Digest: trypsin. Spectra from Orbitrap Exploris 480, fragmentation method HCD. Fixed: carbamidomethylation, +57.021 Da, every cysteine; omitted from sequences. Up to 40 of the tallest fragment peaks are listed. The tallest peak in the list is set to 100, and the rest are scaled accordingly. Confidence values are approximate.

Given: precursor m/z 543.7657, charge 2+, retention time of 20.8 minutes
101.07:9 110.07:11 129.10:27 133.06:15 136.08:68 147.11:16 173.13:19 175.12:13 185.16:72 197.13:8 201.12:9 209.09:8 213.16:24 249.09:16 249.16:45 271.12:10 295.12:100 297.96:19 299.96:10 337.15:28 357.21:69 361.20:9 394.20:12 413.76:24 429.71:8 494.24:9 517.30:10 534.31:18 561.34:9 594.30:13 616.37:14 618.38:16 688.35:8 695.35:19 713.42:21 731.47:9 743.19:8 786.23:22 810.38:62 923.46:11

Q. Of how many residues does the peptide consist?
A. 9 amino acid residues.

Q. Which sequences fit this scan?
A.
  YLDTGAQYR (99%)

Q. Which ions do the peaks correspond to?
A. 101.07 [Imm-Q] | 136.08 [Imm-Y] | 175.12 [y1] | 249.16 [a2] | 594.30 [y5] | 695.35 [y6] | 810.38 [y7] | 923.46 [y8]

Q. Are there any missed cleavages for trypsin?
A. The peptide contains none.

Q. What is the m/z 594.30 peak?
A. m/z 594.30 = y5; the last 5 residues (GAQYR), charge 1+.